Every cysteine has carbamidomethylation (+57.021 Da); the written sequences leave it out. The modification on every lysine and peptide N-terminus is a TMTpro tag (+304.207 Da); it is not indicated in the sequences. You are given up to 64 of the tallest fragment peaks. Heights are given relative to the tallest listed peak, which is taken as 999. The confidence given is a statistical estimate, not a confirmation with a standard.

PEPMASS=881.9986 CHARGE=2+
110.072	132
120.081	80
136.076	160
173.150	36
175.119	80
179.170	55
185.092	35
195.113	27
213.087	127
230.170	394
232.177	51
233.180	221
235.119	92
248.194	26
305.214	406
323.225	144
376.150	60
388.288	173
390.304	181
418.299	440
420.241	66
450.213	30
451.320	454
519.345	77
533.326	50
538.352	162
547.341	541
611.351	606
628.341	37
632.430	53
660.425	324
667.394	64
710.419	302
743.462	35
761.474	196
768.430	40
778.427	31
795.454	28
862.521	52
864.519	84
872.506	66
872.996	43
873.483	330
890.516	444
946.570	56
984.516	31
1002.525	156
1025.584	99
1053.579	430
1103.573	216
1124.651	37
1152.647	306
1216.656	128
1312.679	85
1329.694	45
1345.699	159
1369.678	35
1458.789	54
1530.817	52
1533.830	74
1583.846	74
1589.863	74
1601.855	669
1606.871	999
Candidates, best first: {"LELTEYVCK": 0.99}
Mods: only the fixed ones
Formula: C67[13C]14H133N13[15N]4O23S
Monoisotopic mass: 1761.9832 Da
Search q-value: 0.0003
Measured neutral mass: 1761.983 Da
Fragment matches: 611.351 -> y2, 547.341 -> b2, 451.320 -> y1, 890.516 -> b5, 418.299 -> b1, 1053.579 -> b6, 305.214 -> intact tag, 873.483 -> y4, 660.425 -> b3, 1152.647 -> b7, 710.419 -> y3, 1103.573 -> y6, 761.474 -> b4, 390.304 -> a1, 136.076 -> imm. Y, 1345.699 -> y8, 1002.525 -> y5, 1216.656 -> y7, 1025.584 -> a6, 1312.679 -> b8, 519.345 -> a2, 872.506 -> b5-H2O, 632.430 -> a3, 862.521 -> a5, 872.996 -> parent-H2O^2, 1124.651 -> a7, 743.462 -> b4-H2O, 984.516 -> y5-H2O

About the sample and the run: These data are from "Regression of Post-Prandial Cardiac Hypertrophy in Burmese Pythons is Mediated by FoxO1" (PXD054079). This sample is of Python bivittatus origin. The digesting enzyme was trypsin. Run on Q Exactive HF-X. Where isotope peaks gave a fragment's charge, it was converted to its singly charged m/z.